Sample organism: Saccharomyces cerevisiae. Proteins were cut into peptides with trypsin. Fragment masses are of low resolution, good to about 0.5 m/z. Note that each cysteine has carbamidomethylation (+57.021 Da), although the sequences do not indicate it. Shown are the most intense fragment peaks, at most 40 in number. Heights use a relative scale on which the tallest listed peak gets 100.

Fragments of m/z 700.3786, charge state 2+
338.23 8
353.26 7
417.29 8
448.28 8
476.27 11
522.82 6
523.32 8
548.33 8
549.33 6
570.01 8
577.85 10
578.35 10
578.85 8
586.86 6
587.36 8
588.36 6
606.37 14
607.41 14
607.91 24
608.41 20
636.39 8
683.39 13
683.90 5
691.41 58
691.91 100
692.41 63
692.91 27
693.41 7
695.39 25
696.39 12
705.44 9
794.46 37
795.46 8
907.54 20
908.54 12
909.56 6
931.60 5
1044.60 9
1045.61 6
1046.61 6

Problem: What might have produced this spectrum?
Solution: QVQHLVFMLER, 0.99

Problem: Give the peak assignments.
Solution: [(338.23, "b3-H2O"), (353.26, "b6²⁺"), (417.29, "y3"), (476.27, "b4-NH3"), (522.82, "y8²⁺"), (548.33, "y4"), (577.85, "y9-H2O²⁺"), (586.86, "y9²⁺"), (606.37, "b5"), (636.39, "y10²⁺"), (691.41, "precursor-H2O²⁺"), (695.39, "y5"), (696.39, "y5 13C"), (705.44, "b6"), (794.46, "y6"), (795.46, "y6 13C"), (907.54, "y7"), (908.54, "y7 13C"), (1044.60, "y8"), (1045.61, "y8 13C")]

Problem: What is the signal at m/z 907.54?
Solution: Identity of m/z 907.54: y7 - the last 7 residues (LVFMLER), charge 1+.

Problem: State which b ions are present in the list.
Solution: b5 and b6.